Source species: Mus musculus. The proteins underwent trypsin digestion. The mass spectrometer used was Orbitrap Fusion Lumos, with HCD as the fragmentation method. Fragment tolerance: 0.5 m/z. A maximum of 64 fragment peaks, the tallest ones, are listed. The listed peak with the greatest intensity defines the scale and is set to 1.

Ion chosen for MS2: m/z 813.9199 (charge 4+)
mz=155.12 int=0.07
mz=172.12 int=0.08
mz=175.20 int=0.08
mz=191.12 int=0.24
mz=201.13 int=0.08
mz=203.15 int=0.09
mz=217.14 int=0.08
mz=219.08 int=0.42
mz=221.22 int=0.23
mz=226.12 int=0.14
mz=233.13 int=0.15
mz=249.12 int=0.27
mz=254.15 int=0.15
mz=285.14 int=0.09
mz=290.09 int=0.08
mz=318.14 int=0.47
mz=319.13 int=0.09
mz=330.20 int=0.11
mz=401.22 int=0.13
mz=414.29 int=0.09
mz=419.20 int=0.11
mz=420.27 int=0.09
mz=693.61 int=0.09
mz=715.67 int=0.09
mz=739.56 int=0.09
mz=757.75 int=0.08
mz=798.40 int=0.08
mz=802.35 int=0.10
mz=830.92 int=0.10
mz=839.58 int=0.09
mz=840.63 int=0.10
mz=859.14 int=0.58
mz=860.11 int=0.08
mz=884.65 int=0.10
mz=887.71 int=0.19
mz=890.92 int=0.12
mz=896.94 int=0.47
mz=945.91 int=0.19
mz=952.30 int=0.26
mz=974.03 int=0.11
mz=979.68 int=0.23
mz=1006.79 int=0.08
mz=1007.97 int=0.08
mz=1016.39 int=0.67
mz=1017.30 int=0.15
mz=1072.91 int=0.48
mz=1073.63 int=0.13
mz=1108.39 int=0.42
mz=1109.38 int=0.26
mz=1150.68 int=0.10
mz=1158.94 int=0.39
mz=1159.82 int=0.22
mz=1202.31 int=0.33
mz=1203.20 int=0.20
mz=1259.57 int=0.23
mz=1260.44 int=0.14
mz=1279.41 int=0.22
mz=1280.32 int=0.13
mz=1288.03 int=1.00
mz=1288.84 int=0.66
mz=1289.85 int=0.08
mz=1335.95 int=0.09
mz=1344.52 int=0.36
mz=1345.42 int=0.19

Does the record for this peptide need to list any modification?
Yes. Present: oxidation on M1.

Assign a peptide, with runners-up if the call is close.
M(+15.99)AVTFIGNSTAIQELFKRISEQFTAMFR (prob. 0.99)

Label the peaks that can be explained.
{"y1": 175.20, "a2": 191.12, "b2-18": 201.13, "b2": 219.08, "a3": 290.09, "b3": 318.14, "b4-18": 401.22, "b4": 419.20, "y11^2+": 693.61, "y17^3+": 715.67, "y13^2+": 830.92, "y22^3+": 859.14, "y14^2+": 887.71, "y23^3+": 896.94, "y15^2+": 952.30, "y16^2+": 1016.39, "y17^2+": 1072.91, "y18^2+": 1108.39, "y19^2+": 1158.94, "y20^2+": 1202.31, "y21^2+": 1259.57, "y22^2+": 1288.03, "y23^2+": 1344.52}